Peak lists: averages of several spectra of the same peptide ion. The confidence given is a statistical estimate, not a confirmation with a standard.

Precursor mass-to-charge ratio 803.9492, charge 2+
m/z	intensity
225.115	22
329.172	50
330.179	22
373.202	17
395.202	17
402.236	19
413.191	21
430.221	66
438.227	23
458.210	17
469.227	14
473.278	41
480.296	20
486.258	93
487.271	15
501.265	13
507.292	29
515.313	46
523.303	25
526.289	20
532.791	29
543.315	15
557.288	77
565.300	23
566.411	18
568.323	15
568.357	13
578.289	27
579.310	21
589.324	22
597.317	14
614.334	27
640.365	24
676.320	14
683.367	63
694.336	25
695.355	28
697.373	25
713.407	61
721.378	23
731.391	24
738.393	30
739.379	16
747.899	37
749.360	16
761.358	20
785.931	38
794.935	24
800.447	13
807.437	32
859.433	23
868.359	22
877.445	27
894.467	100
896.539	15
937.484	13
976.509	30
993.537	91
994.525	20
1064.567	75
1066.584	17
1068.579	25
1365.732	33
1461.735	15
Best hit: LQSTLAVSLHAPNQK (99%)
Mods: none; Elemental formula: C70H119N21O22; Theoretical neutral mass: 1605.8839 Da; Share of listed intensity explained: 62%; Backbone bonds with an ion: 10 of 14
Fragment assignments: 894.467 y8; 486.258 y4; 993.537 y9; 557.288 y5; 1064.567 y10; 430.221 b4; 683.367 y13++; 713.407 b7; 329.172 b3; 515.313 a5; 1365.732 y13; 807.437 y7; 976.509 y9-NH3; 738.393 y14-H2O++; 532.791 y10++; 614.334 b6; 877.445 y8-NH3; 694.336 y6; 794.935 precursor-H2O++; 225.115 b2-NH3; 589.324 y11++; 330.179 b3 M+1; 413.191 b4-NH3; 994.525 y9 M+1; 526.289 b5-NH3; 373.202 internal STLA; 543.315 b5; 597.317 b6-NH3; 469.227 y4-NH3; 800.447 b8

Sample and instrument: Source species: Zea mays. Ion dissociation was performed by CID.